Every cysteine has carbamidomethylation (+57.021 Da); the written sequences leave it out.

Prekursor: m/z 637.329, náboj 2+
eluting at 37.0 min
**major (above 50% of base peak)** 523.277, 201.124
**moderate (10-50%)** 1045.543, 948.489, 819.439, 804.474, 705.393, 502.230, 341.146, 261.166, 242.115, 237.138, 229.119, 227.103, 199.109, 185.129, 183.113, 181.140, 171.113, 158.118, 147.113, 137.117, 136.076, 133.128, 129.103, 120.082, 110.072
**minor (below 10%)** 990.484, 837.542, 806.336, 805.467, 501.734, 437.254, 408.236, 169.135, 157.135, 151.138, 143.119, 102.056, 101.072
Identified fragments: 147.113 [y1], 705.393 [y6], 819.439 [y7], 948.489 [y8], 1045.543 [y9], 523.277 [y9(2+)], 229.119 [b2], 129.103 [y1-18], 102.056 [a1], 201.124 [a2], 157.135 [internal-AL-28], 185.129 [internal-AL], 199.109 [internal-PE-28], 227.103 [internal-PE], 341.146 [internal-PEN], 136.076 [imm. Y]
Leading candidate: EVPENPNYALK
Assignment confidence: very high
Close rivals: none in contention
PTMs: none; Formula: C57H88N14O19; Calculated monoisotopic mass: 1272.6350 Da; Cleavages seen: 5 of 10; Source protein: WD repeat-containing protein 5B (WDR5B, Q86VZ2); Protein's organism: Homo sapiens; Measured neutral mass: 1272.643 Da

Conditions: This one is from Homo sapiens. Conditions of this sample: extract: whole proteome; method: triplex SILAC (light/medium/heavy), basic reversed-phase fractionation, Q Exactive; silac mix: light DMSO, medium lenalidomide 1 uM, heavy lenalidomide 10 uM; fraction: 13. Enzyme: trypsin. Ion dissociation was performed by HCD.